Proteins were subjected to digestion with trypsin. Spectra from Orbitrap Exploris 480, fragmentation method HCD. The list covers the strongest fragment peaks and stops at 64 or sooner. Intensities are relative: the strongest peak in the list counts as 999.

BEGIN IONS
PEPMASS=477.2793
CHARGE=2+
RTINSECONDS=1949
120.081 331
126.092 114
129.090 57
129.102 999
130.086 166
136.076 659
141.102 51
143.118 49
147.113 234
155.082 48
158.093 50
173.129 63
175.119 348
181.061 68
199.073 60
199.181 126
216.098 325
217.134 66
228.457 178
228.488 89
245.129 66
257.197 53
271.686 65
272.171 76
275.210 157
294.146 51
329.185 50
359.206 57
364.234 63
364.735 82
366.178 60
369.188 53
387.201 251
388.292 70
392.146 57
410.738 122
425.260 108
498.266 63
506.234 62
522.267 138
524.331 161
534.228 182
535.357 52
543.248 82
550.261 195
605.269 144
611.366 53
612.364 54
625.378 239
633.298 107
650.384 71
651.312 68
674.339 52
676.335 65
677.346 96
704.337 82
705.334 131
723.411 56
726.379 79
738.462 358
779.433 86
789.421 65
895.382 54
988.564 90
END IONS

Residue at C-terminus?
Arginine [R].

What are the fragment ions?
y(1) +R: 175.119
y(3) +HL: 425.260
y(4) +V: 524.331
y(5) +T: 625.378
y(6) +L: 738.462
b(2) +SQ: 216.098
b(3) +L: 329.185
y(1)-NH3: 158.093
b(2)-NH3: 199.073

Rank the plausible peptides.
SQLTVHLR [99%]

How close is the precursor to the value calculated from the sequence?
That is an error of -1.4 ppm, since the calculated m/z is 477.2800.

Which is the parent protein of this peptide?
Zinc finger protein 64 (ZFP64, Q9NTW7), residues 244 to 251.

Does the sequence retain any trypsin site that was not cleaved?
None were missed.

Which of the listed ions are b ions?
b2 and b3.